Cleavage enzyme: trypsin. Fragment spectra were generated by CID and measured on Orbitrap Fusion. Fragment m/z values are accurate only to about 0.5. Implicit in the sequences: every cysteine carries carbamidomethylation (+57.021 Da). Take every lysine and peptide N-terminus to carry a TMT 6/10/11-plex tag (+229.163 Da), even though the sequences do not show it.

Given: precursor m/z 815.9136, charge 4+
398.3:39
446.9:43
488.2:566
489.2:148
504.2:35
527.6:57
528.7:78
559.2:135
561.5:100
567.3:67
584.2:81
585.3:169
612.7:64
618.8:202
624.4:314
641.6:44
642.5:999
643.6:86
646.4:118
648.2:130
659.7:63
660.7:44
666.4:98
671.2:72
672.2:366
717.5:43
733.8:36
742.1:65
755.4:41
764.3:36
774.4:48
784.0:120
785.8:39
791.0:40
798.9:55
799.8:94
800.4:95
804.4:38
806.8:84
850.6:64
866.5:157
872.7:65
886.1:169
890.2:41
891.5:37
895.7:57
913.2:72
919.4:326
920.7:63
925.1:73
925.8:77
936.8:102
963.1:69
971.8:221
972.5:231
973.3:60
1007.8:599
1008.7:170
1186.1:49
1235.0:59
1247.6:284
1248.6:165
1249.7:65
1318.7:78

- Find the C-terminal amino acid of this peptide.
  Arginine, written R.

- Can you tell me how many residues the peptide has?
  30 amino acid residues.

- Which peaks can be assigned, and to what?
  488.2 → y4
559.2 → y5
646.4 → y6
717.5 → y7
804.4 → y8
891.5 → y9
1247.6 → y13
624.4 → y13 2+
1318.7 → y14
799.8 → b12 2+
850.6 → b13 2+
886.1 → b14 2+
936.8 → b15 2+
972.5 → b16 2+
1007.8 → b17 2+
398.3 → b2-H2O
489.2 → y4 iso1
1248.6 → y13 iso1

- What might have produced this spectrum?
  ADKPADPTTATATATAAPSGDSSASAPSER (near certain)

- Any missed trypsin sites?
  None.

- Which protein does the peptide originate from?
  Splicing factor U2af 38 kDa subunit (PAPYR_5106, A0ABQ8UJR6), residues 248 to 277.

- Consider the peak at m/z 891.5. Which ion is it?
  That peak, m/z 891.5, is y9: the last 9 residues (SSASAPSER), charge 1+.